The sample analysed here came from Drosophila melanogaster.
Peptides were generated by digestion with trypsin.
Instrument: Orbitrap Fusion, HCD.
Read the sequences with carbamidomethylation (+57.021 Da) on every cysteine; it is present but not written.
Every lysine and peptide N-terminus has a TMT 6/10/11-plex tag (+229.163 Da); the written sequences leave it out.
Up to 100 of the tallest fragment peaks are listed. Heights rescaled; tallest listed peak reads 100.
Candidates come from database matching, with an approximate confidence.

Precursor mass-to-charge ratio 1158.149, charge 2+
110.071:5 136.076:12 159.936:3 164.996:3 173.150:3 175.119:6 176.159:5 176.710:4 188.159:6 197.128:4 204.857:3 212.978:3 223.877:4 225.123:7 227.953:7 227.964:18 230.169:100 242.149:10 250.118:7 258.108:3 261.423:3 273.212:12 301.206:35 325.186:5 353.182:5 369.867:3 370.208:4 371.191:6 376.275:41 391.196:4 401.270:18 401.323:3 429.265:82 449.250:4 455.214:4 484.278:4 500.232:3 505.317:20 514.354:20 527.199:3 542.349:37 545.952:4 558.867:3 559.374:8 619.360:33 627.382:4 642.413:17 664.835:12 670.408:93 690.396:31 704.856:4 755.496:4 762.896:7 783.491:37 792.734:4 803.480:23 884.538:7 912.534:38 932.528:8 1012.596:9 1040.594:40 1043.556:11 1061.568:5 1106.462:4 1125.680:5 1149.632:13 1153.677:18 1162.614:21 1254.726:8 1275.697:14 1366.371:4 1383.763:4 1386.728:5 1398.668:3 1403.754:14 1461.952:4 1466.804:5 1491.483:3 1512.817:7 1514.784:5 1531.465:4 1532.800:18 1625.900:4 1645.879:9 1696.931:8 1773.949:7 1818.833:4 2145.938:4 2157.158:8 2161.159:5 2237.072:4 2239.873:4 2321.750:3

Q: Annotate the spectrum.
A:
230.169 cleaved tag
242.149 QL internal
258.108 EQ internal
273.212 a1
301.206 b1
353.182 QIE-H2O internal
370.208 QLQ internal
371.191 QIE internal
376.275 y1
401.270 a2
429.265 b2
484.278 LQIE internal
505.317 y2
514.354 a3
542.349 b3
619.360 y3
642.413 a4
670.408 b4
690.396 y4
755.496 a5
783.491 b5
803.480 y5
884.538 a6
912.534 b6
932.528 y6
1012.596 a7
1040.594 b7
1043.556 y7-H2O
1061.568 y7
1125.680 a8
1149.632 p-NH3 2+
1153.677 b8
1162.614 y8
1254.726 b9
1275.697 y9
1383.763 b10
1386.728 y10-NH3
1403.754 y10
1512.817 b11
1514.784 y11-H2O
1532.800 y11
1625.900 b12
1645.879 y12
1696.931 b13
1773.949 y13

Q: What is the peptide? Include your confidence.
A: AQLQIEQLTT(fo)ELANEK
ID confidence: 0.90